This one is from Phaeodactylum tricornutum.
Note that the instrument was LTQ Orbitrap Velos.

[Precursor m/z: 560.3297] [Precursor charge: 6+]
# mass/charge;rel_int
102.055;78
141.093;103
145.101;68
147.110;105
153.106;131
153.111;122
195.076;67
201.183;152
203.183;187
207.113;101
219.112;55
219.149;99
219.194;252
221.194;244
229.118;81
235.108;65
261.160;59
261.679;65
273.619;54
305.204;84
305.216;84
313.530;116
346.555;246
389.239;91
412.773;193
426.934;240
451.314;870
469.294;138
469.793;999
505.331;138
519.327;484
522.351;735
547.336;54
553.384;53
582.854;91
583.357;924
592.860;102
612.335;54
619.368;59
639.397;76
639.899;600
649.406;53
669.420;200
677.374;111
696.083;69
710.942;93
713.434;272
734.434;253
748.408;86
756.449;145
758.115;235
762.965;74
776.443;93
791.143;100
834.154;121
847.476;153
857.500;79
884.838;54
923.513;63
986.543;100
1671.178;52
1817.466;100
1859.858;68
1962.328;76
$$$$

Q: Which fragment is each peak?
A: 469.793 [b3++]; 583.357 [b5++]; 451.314 [y1+]; 522.351 [y2+]; 639.899 [b6++]; 519.327 [b4++]; 713.434 [b7++]; 734.434 [b11+++]; 758.115 [b12+++]; 669.420 [y3+]; 412.773 [b2++]; 756.449 [y4+]; 505.331 [y2-NH3+]; 834.154 [b14+++]; 677.374 [int EK(itraq8)D]; 207.113 [int SF-CO]; 791.143 [b13+++]; 986.543 [y6+]; 776.443 [int VEK(itraq8)D]; 748.408 [int EK(itraq8)DA]; 305.216 [tag ion]; 229.118 [int VE]; 857.500 [y5+]; 102.055 [imm E]; 762.965 [b8++]; 261.679 [y2++]; 235.108 [int SF]; 261.160 [int IF]; 619.368 [int K(itraq8)DA]; 219.112 [int FA]

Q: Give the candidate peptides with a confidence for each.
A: (itraq8)-SK(itraq8)NVQIFVEK(itraq8)DAVETSFAK(itraq8) (0.99)